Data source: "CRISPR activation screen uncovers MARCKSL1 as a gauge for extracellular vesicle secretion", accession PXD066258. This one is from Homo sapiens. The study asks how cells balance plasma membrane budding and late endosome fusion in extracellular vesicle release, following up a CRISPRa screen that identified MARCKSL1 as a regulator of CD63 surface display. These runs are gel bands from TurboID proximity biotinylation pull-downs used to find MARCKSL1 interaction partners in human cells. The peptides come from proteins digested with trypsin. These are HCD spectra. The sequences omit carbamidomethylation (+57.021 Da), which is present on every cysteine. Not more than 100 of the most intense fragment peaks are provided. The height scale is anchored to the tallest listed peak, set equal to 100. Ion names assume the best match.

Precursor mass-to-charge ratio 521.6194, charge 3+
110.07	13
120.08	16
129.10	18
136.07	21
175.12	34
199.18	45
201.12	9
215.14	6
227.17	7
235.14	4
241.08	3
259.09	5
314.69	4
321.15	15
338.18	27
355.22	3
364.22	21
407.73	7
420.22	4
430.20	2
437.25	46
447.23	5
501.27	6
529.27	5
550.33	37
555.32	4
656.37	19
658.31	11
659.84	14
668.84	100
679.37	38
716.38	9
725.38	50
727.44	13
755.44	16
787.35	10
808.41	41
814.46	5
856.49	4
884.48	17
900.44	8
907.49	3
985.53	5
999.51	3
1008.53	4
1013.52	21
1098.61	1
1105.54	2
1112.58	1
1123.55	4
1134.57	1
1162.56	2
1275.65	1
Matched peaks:
ion	m/z
y(1)+ +R	175.12
y(2)+ +Y	338.18
y(3)+ +V	437.25
y(4)+ +I	550.33
y(5)+ +E	679.37
y(6)+ +E	808.41
y(7)+ +V	907.49
y(8)+ +T	1008.53
y(9)+ +D	1123.55
y(11)++ +GR	668.84
y(12)++ +I	725.38
b(2)+ +LI	227.17
b(5)+ +GRD	555.32
b(6)+ +T	656.37
b(7)+ +V	755.44
b(8)+ +E	884.48
b(9)+ +E	1013.52
y(2)-NH3+	321.15
y(3)-NH3+	420.22
y(9)-H2O+	1105.54
y(11)-H2O++	659.84
y(12)-H2O++	716.38
a(2)+	199.18
a(7)+	727.44
a(8)+	856.49
a(9)+	985.53
int. TV	201.12
int. EE-H2O	241.08
int. EE	259.09
int. GRDT	430.20
imm(Y)	136.07
Peptide call: LIGRDTVEEIVYR 99%
Molecular formula: C69H115N19O22 | Theoretical neutral mass: 1561.8464 Da | Mass error: -6.4 ppm | Cleavages seen: 11 of 12 | Organism: Homo sapiens